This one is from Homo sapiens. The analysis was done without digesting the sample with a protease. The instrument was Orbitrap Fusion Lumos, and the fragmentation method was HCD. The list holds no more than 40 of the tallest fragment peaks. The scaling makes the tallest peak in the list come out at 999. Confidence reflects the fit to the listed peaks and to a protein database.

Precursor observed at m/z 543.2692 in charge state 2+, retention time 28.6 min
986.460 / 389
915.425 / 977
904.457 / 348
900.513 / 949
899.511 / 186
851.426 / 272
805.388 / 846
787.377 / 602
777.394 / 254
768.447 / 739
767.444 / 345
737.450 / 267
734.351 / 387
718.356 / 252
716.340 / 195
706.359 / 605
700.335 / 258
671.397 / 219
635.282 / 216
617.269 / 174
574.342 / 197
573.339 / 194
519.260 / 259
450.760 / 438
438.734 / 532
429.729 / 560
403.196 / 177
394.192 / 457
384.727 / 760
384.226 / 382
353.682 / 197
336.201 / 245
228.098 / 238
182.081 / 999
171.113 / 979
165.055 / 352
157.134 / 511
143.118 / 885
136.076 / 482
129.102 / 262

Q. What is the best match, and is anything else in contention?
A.
1. VASQKGM(ox)SVY (99%)

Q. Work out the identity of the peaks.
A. 136.076 Imm-Y | 143.118 a2 | 171.113 b2 | 182.081 y1 | 394.192 b8-H2O++ | 403.196 b8++ | 700.335 y6 | 718.356 b7 | 777.394 a8 | 787.377 b8-H2O | 805.388 b8 | 851.426 y8-CH4SO | 904.457 b9 | 915.425 y8 | 986.460 y9